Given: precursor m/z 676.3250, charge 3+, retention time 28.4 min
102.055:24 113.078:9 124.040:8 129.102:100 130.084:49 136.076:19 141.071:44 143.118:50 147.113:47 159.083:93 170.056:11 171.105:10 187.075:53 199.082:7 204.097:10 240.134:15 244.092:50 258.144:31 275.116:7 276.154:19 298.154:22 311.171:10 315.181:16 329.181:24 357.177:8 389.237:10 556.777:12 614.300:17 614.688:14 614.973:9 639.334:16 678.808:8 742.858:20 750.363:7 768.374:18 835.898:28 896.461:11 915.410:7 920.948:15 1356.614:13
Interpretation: GEGIWKEDSEKESYLEK (confidence 99%)
Mods: none
Elemental formula: C89H135N21O33
Precursor error: +0.0 ppm
Source protein: Protein C3orf33 (C3orf33, Q6P1S2)
Position in protein: 212-228
Peak annotations: 102.06 is E immonium | 129.10 is y_1-H2O+ | 130.08 is y_1-NH3+ | 136.08 is Y immonium | 147.11 is y_1+ | 244.09 is b_3+ | 258.14 is y_2-H2O+ | 276.15 is y_2+ | 315.18 is int(WK) | 329.18 is a_4+ | 357.18 is b_4+ | 389.24 is y_3+ | 556.78 is y_9++ | 614.30 is y_15+++ | 639.33 is y_5+ | 678.81 is y_11++ | 742.86 is y_12++ | 750.36 is y_6-H2O+ | 768.37 is y_6+ | 835.90 is y_13++ | 896.46 is y_7+ | 915.41 is b_8+ | 920.95 is y_15++ | 1356.61 is y_11+

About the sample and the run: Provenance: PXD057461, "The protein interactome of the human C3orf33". Sample origin: Homo sapiens. Recorded for this sample: strain: U2OS; material: cells; genotype: stable expression of 3xFlag-tagged C3orf33; treatment: anti-Flag affinity purification; medium: DMEM high glucose with 10% FBS; extract: anti-Flag bead eluate (3xFlag peptide competition). Protease: trypsin. The experiment used Q Exactive as its mass spectrometer.